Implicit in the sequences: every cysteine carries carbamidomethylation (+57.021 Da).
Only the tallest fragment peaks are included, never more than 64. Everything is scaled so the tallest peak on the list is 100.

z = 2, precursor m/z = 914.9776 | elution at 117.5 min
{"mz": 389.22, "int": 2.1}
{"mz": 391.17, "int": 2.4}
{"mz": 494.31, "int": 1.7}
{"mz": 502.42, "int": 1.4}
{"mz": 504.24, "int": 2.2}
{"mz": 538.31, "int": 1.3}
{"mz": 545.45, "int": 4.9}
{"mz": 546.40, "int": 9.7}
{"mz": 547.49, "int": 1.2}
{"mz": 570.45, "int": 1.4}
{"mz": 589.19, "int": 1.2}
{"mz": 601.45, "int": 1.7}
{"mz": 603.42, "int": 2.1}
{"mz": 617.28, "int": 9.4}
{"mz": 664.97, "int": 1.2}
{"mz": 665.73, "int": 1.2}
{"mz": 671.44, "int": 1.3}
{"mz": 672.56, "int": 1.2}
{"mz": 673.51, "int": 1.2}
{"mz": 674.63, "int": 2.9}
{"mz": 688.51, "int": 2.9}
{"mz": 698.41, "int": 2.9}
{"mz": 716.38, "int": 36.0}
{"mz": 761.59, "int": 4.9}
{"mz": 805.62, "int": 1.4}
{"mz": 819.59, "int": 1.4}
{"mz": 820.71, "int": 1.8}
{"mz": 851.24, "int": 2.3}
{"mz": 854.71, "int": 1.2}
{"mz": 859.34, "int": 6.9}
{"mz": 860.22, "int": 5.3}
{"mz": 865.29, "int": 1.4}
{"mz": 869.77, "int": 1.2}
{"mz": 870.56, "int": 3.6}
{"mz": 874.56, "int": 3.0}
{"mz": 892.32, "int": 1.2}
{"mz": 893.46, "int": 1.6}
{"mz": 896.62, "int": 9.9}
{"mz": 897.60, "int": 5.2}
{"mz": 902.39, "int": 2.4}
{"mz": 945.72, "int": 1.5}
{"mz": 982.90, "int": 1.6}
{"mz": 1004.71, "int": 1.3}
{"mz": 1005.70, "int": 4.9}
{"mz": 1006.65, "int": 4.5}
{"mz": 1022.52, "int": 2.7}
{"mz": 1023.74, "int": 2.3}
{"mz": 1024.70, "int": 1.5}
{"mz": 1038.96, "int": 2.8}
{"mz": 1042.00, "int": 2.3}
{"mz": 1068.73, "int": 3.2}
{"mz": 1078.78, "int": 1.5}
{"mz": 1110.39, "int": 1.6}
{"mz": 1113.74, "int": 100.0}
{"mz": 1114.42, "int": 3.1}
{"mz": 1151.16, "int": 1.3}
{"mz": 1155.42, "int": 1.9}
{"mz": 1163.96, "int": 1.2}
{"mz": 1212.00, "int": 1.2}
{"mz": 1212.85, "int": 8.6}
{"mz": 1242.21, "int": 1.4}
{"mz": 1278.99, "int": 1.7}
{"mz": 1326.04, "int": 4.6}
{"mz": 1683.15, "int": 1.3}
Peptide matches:
- DCDILVPAAISNQITAK (prob. 0.99)
PTMs: only the fixed ones
Formula: C78H133N21O27S
Theoretical neutral mass: 1827.9400 Da
Precursor error: +0.3 ppm
Intensity explained: 60%
Cleavages seen: 7 of 16
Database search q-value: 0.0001
Source protein: Catabolic NAD-specific glutamate dehydrogenase RocG (rocG, P39633)
Residues: 295-311
Protein's organism: Bacillus subtilis
Neutral mass: 1827.941 Da
Order not shown by the fragments: D1-D3, P7-A9, N12-K17
Peaks accounted for:
391.17 b3
504.24 b4
617.28 b5
674.63 y6
688.51 a6
698.41 b6-H2O
716.38 b6
761.59 y7
874.56 y8
1068.73 b10
1113.74 y11
1212.85 y12
1326.04 y13

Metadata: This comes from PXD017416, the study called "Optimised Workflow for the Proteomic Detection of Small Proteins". The sample material stems from Bacillus subtilis subsp. subtilis str. 168. Proteolytic enzyme: trypsin. Fragmentation was carried out by CID. Fragment tolerance: 0.5 m/z.